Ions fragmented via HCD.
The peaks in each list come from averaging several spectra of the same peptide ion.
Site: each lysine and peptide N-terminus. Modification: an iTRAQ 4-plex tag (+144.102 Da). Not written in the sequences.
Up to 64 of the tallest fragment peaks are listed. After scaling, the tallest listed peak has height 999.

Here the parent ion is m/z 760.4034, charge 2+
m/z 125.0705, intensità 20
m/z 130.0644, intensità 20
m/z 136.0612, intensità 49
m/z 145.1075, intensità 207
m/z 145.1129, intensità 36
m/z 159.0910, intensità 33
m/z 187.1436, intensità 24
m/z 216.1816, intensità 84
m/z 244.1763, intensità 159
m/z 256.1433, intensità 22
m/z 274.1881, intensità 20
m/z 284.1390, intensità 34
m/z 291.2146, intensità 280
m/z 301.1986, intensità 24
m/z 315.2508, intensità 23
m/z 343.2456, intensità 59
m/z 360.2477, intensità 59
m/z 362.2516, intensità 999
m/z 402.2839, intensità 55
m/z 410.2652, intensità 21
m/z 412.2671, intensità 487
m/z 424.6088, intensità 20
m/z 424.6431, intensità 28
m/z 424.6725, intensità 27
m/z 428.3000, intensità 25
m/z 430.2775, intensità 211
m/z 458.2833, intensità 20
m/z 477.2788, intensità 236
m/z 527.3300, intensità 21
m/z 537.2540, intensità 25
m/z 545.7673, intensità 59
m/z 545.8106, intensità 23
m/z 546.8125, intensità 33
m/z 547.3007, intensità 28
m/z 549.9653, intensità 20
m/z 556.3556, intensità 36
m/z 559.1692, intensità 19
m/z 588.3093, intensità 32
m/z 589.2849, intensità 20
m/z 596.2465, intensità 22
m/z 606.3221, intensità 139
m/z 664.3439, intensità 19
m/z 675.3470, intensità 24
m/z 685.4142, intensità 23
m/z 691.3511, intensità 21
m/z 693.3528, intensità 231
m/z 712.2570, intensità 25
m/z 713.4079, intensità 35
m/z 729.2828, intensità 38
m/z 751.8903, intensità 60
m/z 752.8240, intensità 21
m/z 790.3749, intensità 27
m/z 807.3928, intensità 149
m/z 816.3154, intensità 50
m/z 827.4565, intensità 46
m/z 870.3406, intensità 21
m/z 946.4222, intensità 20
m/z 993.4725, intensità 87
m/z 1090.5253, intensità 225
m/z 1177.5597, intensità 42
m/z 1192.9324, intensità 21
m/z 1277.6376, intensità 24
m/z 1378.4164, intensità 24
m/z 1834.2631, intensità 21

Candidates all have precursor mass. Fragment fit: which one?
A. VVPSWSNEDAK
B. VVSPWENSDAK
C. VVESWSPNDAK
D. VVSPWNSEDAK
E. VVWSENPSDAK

VVSPWNSEDAK, candidate D. Matched b and y fragment ions: 12 for A, 14 for B, 7 for C, 17 for D and 7 for E.

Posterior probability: 0.99
Explained peaks: 145.1075 (cleaved tag), 159.0910 (imm. W), 216.1816 (a1+), 244.1763 (b1+), 256.1433 (int PW-CO), 274.1881 (y1-NH3+), 284.1390 (int PW), 291.2146 (y1+), 315.2508 (a2+), 343.2456 (b2+), 362.2516 (y2+), 402.2839 (a3+), 412.2671 (b3-H2O+), 430.2775 (b3+), 477.2788 (y3+), 527.3300 (b4+), 537.2540 (y8-NH3++), 545.7673 (y8++), 588.3093 (y4-H2O+), 589.2849 (y9++), 606.3221 (y4+), 675.3470 (y5-H2O+), 685.4142 (a5+), 693.3528 (y5+), 713.4079 (b5+), 729.2828 (int PWNSED), 751.8903 (precursor-NH3++), 790.3749 (y6-NH3+), 807.3928 (y6+), 827.4565 (b6+), 993.4725 (y7+), 1090.5253 (y8+), 1177.5597 (y9+)